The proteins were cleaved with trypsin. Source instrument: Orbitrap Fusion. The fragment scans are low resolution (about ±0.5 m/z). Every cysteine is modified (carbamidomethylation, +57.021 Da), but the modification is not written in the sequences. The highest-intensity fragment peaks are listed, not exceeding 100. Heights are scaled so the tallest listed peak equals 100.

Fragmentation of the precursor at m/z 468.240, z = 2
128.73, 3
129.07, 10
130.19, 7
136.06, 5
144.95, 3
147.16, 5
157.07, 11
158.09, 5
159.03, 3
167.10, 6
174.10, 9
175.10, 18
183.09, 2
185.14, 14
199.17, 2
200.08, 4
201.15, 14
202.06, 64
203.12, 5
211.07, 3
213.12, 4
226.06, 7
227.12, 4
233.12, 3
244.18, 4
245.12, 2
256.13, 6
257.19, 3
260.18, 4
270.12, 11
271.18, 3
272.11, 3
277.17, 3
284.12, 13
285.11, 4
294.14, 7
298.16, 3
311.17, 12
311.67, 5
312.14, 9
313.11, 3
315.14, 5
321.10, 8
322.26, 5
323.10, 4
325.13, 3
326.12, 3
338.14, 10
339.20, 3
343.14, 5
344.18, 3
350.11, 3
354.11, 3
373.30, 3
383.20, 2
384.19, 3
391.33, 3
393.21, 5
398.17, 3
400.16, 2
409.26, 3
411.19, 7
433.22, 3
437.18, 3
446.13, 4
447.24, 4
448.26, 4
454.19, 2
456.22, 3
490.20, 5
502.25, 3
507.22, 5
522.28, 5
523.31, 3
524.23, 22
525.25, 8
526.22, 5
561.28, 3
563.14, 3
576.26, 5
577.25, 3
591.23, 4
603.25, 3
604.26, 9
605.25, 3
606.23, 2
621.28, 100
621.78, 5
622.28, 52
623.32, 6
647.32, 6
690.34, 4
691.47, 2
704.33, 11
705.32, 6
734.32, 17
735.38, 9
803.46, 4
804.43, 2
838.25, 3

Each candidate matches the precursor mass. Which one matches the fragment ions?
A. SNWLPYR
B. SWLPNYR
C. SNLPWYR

Candidate C.

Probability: 99%
Fragment ions: 136.06 (Imm-Y), 157.07 (y1-H2O), 174.10 (a2), 175.10 (y1), 185.14 (b2-NH3), 202.06 (b2), 298.16 (b3-NH3), 311.17 (y4^2+), 315.14 (b3), 321.10 (y2-NH3), 338.14 (y2), 507.22 (y3-NH3), 524.23 (y3), 525.25 (y3 isotope), 604.26 (y4-NH3), 605.25 (y4-NH3 isotope), 621.28 (y4), 734.32 (y5), 735.38 (y5 isotope)